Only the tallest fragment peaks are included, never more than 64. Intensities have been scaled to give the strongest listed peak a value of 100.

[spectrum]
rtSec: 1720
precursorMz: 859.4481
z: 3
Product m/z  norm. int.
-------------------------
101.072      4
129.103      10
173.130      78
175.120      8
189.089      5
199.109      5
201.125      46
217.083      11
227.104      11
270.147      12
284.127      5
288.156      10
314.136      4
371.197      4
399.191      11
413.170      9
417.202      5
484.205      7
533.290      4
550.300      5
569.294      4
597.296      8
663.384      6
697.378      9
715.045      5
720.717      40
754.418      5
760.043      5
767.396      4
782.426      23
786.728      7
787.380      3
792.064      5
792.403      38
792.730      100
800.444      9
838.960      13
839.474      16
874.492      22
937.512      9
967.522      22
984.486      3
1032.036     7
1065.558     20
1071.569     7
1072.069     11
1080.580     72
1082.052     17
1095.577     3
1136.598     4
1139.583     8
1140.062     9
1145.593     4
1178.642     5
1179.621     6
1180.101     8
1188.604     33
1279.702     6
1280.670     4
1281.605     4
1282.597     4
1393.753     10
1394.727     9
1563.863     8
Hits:
1) TVSEPEGEALGINTIGAHHLEVFR	confident
Modifications: none
Theoretical neutral mass: 2575.3031 Da
Bond coverage: 17 of 23
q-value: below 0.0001
From protein: UDP-N-acetylglucosamine pyrophosphorylase (C3Y92_20495, A0A4P6HQQ7)
Order not shown by the fragments: T1-V2, G7-E8, G11-I12, G16-A17, E21-F23
Interpreted peaks:
175.120: y1
550.300: y4
663.384: y5
800.444: y6
937.512: y7
1065.558: y9
533.290: y9++
1178.642: y10
1279.702: y11
1393.753: y12
697.378: y12++
1563.863: y14
782.426: y14++
838.960: y15++
874.492: y16++
967.522: y18++
1032.036: y19++
1080.580: y20++
1188.604: y22++
201.125: b2
288.156: b3
417.202: b4
1071.569: y20-H2O++
1072.069: y20-NH3++
1136.598: y21-NH3++
1179.621: y22-H2O++
1180.101: y22-NH3++
270.147: b3-H2O
399.191: b4-H2O
173.130: a2
189.089: int SE-CO
199.109: int EP-CO
217.083: int SE
227.104: int EP
284.127: int PEG
314.136: int SEP
371.197: int GEAL
413.170: int EPEG
484.205: int PEGEA
597.296: int PEGEAL

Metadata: The sample: material: cells; genotype: wild type; treatment: electron donor: ethanol; dose: 20 mM; medium: sulfate basal medium with cobalt and vitamin B12; time: mid-exponential phase. The enzyme used for digestion was trypsin. The peptide ions were fragmented by HCD; the mass spectrometer was Orbitrap Exploris 480.